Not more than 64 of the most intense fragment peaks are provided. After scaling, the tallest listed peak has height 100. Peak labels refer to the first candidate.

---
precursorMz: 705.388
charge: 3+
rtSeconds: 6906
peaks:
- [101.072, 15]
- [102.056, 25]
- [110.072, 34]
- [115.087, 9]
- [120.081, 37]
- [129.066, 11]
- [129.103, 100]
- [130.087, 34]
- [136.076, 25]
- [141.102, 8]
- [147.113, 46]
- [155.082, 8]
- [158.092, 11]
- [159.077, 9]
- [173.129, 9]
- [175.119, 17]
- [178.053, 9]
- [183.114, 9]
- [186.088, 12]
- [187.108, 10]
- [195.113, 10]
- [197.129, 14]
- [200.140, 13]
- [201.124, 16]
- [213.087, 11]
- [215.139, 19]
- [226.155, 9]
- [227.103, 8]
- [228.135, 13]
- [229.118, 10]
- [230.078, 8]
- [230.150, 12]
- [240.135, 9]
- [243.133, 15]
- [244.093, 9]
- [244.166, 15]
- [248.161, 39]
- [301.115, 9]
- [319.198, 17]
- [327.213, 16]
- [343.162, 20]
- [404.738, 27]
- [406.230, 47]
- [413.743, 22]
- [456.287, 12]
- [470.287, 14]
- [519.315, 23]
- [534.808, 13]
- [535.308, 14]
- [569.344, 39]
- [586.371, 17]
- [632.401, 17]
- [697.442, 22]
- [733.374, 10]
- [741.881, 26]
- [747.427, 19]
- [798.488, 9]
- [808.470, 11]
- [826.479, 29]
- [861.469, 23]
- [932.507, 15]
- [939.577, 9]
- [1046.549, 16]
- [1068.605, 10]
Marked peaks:
147.113 → y1
248.161 → y2
319.198 → y3
406.230 → y4
519.315 → y5
632.401 → y6
747.427 → y7
861.469 → y8
932.507 → y9
1046.549 → y10
327.213 → b3
569.344 → b5
697.442 → b6
826.479 → b7
413.743 → b7++
470.287 → b8++
1068.605 → b9
534.808 → b9++
741.881 → b13++
129.103 → y1-H2O
130.087 → y1-NH3
230.150 → y2-H2O
808.470 → b7-H2O
404.738 → b7-H2O++
733.374 → b13-NH3++
798.488 → a7
158.092 → int(NA-CO)
159.077 → int(SA)
173.129 → int(LS-CO)
183.114 → int(LS-H2O)
186.088 → int(NA)
201.124 → int(LS)
215.139 → int(LE-CO)
229.118 → int(DL)
230.078 → int(ND)
243.133 → int(LE)
244.093 → int(EN)
301.115 → int(AND)
343.162 → int(NDL)
102.056 → immonium E
535.308 → b9++ iso1
Match: IGRLEKELENANDLLSATK
Match probability: 99%
Modified residues: none
Bond coverage: 15 of 18
Precursor neutral mass: 2113.142 Da
Order not shown by the fragments: I1-R3, L4-E5

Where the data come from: The biological material was derived from Homo sapiens. Conditions of this sample: material: peripheral blood mononuclear cells; treatment: untreated control; extract: nuclear proteins; method: Q Exactive LC-MS/MS. Protease used: trypsin. Peptides were fragmented with HCD.